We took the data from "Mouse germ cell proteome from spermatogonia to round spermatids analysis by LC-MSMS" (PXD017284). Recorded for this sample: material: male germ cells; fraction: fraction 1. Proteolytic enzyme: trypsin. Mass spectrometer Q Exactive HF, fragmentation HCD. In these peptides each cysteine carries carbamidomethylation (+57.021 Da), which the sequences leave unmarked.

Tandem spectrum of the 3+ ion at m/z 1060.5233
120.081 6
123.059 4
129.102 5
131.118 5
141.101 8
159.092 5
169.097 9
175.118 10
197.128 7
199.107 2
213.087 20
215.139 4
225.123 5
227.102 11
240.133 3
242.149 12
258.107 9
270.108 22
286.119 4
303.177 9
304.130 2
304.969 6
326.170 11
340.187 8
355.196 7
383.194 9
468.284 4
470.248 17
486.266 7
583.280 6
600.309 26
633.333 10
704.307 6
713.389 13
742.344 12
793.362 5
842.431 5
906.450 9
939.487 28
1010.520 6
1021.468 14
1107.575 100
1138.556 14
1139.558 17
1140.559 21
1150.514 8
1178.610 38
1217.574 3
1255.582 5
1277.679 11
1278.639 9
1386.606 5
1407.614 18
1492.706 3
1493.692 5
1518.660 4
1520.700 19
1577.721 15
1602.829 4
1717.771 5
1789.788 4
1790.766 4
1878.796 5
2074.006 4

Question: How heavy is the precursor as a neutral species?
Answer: Evaluating 3 × (m/z − 1.00728) gives 3178.548 Da.

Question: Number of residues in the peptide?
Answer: It contains 28 residues.

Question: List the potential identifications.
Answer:
* RETVFCLDEQELGPDLVAPAPELPAEQR (0.99)

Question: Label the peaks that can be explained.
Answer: immonium F at 120.081, int. AP-CO at 141.101, int. AP at 169.097, y1 at 175.118, int. PE-CO at 199.107, int. PD at 213.087, int. PE at 227.102, int. APA at 240.133, int. EQ at 258.107, int. GPD at 270.108, y2 at 303.177, int. PDL at 326.170, int. PEL at 340.187, int. LGPD at 383.194, y8²⁺ at 470.248, b4 at 486.266, y5-NH3 at 583.280, y5 at 600.309, b5 at 633.333, b11²⁺ at 704.307, y6 at 713.389, b6 at 793.362, y7 at 842.431, b7 at 906.450, y8 at 939.487, y9 at 1010.520, b8 at 1021.468, y10 at 1107.575, b9 at 1150.514, y11 at 1178.610, y12 at 1277.679, b11 at 1407.614, a12 at 1492.706, b12 at 1520.700, b13 at 1577.721, y15 at 1602.829, b15 at 1789.788

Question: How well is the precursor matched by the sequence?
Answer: m/z calculated: 1060.5274. Resulting error: -3.9 ppm.